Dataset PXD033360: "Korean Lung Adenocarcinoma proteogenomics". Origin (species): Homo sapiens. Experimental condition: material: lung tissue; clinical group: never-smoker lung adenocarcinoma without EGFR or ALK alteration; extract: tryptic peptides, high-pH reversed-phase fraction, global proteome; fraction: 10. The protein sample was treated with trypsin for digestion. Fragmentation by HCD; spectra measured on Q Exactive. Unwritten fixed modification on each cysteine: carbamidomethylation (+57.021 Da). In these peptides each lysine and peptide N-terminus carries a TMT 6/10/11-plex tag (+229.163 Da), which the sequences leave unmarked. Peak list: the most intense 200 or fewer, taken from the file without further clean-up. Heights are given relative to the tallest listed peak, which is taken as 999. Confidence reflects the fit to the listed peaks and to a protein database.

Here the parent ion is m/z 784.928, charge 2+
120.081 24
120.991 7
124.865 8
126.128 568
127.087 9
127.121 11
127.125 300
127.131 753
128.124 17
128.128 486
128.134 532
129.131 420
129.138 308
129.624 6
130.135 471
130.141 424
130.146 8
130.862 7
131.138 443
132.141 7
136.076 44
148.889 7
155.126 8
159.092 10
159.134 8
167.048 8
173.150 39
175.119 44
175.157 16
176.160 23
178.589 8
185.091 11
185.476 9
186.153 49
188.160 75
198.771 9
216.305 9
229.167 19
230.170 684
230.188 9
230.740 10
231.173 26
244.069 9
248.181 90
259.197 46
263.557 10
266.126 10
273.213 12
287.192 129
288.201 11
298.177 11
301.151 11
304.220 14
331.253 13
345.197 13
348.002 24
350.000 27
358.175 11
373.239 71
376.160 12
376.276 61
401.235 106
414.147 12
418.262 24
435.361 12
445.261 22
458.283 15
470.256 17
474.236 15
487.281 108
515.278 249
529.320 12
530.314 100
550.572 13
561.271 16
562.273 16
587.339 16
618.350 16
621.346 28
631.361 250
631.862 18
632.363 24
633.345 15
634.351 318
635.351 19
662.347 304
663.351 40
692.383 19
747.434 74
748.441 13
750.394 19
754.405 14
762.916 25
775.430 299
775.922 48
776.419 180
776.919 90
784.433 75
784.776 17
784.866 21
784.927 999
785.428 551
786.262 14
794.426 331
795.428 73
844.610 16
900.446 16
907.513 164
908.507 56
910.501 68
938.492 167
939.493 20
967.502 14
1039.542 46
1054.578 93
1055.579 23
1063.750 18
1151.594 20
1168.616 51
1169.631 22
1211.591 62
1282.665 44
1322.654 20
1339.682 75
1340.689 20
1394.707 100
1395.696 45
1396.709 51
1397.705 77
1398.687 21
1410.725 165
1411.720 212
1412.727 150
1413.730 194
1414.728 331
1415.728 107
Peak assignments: immonium F = 120.081, reporter = 126.128, reporter = 127.121, reporter = 127.125, reporter = 127.131, reporter = 128.124, reporter = 128.128, reporter = 128.134, reporter = 129.131, reporter = 129.138, reporter = 130.135, reporter = 130.141, reporter = 130.146, reporter = 131.138, reporter isotope = 132.141, immonium Y = 136.076, whole tag = 230.170, whole tag isotope = 231.173, a1 = 259.197, b1 = 287.192, a2 = 373.239, NNF internal = 376.160, y1 = 376.276, b2 = 401.235, a3 = 487.281, b3 = 515.278, y3 = 530.314, y4 = 631.361, y4 isotope = 632.363, a4 = 634.351, a4 isotope = 635.351, b4 = 662.347, b4 isotope = 663.351, a5 = 747.434, a5 isotope = 748.441, b5 = 775.430, precursor-H2O(2+) = 775.922, precursor-NH3(2+) = 776.419, precursor-NH3(2+) isotope = 776.919, precursor(2+) = 784.927, precursor(2+) isotope = 785.428, y5 = 794.426, y5 isotope = 795.428, y6 = 907.513, a6 = 910.501, b6 = 938.492, b6 isotope = 939.493, b7 = 1039.542, y7 = 1054.578, y7 isotope = 1055.579, y8-NH3 = 1151.594, y8 = 1168.616, y9 = 1282.665
Top candidate: GNNFLYTN(-17.03)GK
Conf.: medium